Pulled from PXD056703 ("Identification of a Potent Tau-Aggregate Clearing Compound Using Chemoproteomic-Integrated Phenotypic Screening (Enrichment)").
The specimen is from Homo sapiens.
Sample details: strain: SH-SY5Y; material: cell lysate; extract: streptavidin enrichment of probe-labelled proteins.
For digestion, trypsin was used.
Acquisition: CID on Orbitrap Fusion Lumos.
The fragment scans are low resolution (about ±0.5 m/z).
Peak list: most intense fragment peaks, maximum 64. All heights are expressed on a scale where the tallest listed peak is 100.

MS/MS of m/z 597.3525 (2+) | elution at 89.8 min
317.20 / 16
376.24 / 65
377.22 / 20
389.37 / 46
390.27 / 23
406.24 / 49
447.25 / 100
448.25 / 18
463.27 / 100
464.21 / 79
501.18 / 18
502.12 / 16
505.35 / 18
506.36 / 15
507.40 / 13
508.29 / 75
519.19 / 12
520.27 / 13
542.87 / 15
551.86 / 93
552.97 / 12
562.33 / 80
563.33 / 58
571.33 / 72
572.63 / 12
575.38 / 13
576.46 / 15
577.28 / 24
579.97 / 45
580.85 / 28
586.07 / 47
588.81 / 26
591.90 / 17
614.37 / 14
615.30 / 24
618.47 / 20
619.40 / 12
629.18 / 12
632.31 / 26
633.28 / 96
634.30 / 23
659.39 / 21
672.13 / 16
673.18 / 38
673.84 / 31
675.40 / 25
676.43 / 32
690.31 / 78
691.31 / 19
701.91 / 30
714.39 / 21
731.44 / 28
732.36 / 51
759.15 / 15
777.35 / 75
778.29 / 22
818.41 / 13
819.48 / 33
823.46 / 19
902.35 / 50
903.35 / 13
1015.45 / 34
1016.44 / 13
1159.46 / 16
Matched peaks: 463.27 [y2] | 562.33 [y3] | 376.24 [y1] | 731.44 [b6] | 632.31 [b5] | 675.40 [y4] | 377.22 [y1 M+1] | 501.18 [b4-H2O] | 614.37 [b5-H2O] | 818.41 [b7] | 519.19 [b4]
ID: EELFIVSK(tmt) (likely, 65%); else something unlisted (long shot, 35%)
Measured neutral mass: 1192.690 Da